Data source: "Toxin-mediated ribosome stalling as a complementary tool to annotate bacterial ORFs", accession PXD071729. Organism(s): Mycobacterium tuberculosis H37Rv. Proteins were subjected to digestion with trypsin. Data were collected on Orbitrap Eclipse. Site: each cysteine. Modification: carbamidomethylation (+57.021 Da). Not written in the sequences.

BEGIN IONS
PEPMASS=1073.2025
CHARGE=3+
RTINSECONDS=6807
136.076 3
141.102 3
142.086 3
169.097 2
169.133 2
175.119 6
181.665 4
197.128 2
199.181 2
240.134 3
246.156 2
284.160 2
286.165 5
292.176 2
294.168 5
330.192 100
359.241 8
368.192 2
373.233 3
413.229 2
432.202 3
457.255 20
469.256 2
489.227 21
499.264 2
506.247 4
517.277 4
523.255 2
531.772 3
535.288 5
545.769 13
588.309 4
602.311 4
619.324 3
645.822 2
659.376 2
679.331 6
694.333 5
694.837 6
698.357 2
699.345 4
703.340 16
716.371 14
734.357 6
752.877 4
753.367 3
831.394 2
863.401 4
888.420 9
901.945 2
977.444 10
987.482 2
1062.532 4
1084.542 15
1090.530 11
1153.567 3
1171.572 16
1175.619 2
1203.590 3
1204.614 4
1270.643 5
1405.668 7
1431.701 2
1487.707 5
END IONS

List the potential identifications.
RHPDLDENLISDVILGCVSPVGDQGGDIAR [99%]

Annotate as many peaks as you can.
175.119: y1 +R
246.156: y2 +A
359.241: y3 +I
588.309: y6 +GGD
716.371: y7 +Q
831.394: y8 +D
888.420: y9 +G
987.482: y10 +V
1084.542: y11 +P
1171.572: y12 +S
1270.643: y13 +V
1487.707: y15 +GC
294.168: b2 +RH
506.247: b4 +PD
619.324: b5 +L
734.357: b6 +D
863.401: b7 +E
432.202: b7²⁺
977.444: b8 +N
489.227: b8²⁺
1090.530: b9 +L
545.769: b9²⁺
602.311: b10²⁺ +I
645.822: b11²⁺ +S
1405.668: b12 +D
703.340: b12²⁺
752.877: b13²⁺ +V
698.357: y7-H2O
699.345: y7-NH3
1153.567: y12-H2O
694.333: b12-H2O²⁺
1062.532: a9
169.133: internal PV-CO
197.128: internal PV
284.160: internal VSP
694.837: b12-H2O²⁺ M+1